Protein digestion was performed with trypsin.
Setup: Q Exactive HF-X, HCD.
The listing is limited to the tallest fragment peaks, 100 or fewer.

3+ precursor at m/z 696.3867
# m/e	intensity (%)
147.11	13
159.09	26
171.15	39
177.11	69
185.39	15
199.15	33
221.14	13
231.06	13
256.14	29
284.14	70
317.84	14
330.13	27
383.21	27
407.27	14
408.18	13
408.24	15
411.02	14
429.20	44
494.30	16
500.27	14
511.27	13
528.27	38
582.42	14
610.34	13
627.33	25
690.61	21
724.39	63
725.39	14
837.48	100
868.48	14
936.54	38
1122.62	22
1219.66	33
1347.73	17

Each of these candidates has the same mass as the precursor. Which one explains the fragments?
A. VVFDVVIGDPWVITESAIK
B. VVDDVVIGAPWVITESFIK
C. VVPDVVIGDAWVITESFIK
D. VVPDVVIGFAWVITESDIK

Final answer: B, VVDDVVIGAPWVITESFIK. How many b and y ions match? 2 for A, 15 for B, 8 for C and 2 for D.

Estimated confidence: very strong, 99%
Peak annotations: 147.11 is y1, 407.27 is y3, 494.30 is y4, 724.39 is y6, 837.48 is y7, 936.54 is y8, 1122.62 is y9, 1219.66 is y10, 610.34 is y10++, 1347.73 is y12, 199.15 is b2, 429.20 is b4, 528.27 is b5, 627.33 is b6, 868.48 is b9, 171.15 is a2, 500.27 is a5, 231.06 is internal DD, 256.14 is internal PW-CO, 284.14 is internal PW, 330.13 is internal VDD, 383.21 is internal PWV, 159.09 is immonium W